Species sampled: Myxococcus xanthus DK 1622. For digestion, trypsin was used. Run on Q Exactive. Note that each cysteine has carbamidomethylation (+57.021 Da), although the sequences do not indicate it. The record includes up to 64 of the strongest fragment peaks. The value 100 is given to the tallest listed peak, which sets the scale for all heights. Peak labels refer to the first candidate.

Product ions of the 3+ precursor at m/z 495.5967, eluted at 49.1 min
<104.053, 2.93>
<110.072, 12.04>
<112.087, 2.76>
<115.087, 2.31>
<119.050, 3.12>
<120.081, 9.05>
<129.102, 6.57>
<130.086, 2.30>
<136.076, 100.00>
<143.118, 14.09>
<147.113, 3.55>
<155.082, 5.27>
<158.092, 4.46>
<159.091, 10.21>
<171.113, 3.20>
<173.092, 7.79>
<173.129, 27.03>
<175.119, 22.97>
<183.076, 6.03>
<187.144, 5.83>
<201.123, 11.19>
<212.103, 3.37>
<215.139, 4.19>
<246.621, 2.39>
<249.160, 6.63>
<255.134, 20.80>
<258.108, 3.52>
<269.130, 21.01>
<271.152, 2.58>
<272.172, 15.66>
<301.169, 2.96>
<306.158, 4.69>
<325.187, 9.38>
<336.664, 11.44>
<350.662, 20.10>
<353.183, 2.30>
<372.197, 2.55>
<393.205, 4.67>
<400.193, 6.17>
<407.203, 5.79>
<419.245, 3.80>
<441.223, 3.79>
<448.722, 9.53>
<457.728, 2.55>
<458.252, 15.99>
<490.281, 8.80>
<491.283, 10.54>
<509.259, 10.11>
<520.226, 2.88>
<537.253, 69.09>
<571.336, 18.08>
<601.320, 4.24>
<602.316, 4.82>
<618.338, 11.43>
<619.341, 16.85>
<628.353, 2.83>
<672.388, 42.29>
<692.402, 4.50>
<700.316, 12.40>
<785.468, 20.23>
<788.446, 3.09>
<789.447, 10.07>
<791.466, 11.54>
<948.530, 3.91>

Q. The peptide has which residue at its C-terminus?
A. R = arginine.

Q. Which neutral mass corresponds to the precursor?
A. Neutral mass = 3 × (m/z − 1.00728) = 1483.768 Da.

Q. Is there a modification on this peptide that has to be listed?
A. The answer is no.

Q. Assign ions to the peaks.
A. 110.072 imm H, 112.087 imm R-NH3, 136.076 imm Y, 158.092 y1-NH3, 159.091 imm W, 175.119 y1, 187.144 internal LT-CO, 215.139 internal LT, 269.130 b4 2+, 271.152 b2, 272.172 y2, 350.662 b5 2+, 372.197 a3, 400.193 b3, 407.203 b6 2+, 441.223 y3-NH3, 448.722 b7-H2O 2+, 457.728 b7 2+, 458.252 y3, 491.283 internal YLTL, 509.259 a4, 520.226 b4-NH3, 537.253 b4, 571.336 y4, 672.388 y5, 700.316 b5, 785.468 y6, 948.530 y7

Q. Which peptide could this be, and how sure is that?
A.
1) NREHYLTLWPR (99%)

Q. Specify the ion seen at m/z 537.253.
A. The signal at m/z 537.253 corresponds to b4, namely the first 4 residues (NREH), charge 1+.

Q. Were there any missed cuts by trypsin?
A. Count: 1. Location: after R2.

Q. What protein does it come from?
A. Tetratricopeptide repeat protein (MXAN_4870, Q1D2U5), residues 876 to 886.